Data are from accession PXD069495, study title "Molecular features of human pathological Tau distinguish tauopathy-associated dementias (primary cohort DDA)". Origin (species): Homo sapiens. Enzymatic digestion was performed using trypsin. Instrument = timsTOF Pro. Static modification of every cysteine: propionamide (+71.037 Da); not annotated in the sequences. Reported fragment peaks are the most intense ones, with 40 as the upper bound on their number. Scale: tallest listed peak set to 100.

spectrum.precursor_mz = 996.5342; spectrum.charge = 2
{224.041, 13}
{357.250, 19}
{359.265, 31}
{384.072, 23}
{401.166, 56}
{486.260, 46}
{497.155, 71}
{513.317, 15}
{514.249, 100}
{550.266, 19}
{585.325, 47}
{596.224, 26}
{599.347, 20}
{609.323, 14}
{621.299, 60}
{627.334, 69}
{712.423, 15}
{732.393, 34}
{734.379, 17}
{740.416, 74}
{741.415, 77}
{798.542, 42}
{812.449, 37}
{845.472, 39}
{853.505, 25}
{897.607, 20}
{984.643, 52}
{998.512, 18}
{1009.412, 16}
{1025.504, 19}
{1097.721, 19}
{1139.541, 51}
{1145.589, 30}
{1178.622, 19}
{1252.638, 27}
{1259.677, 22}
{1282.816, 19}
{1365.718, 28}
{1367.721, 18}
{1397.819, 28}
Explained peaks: {"550.266": "y4", "621.299": "y5", "734.379": "y6", "1025.504": "y8", "1139.541": "y9", "1252.638": "y10", "1365.718": "y11", "401.166": "b4", "514.249": "b5", "627.334": "b6", "740.416": "b7", "853.505": "b8", "609.323": "b6-H2O", "712.423": "a7"}
Shortlist:
1. DDIGIILINQYIAEM[Oxidation]VR [0.99]
Molecular formula: C88H146N22O28S
Error: +7.1 ppm
Protein match: V-type proton ATPase subunit F (ATP6V1F, Q16864)
Residues: 59-75
Neutral mass: 1991.054 Da
Residues whose order the peaks leave open: D1-G4, Q10-Y11, E14-R17
Probable second peptide in the scan: KEDLVFIFWAPESAPLK, 2+, precursor 995.54. Ions: y3 357.250, b5 585.325, b6 732.393, y7 741.415, y8 812.449, b7 845.472, y10 1145.589, b9 1178.622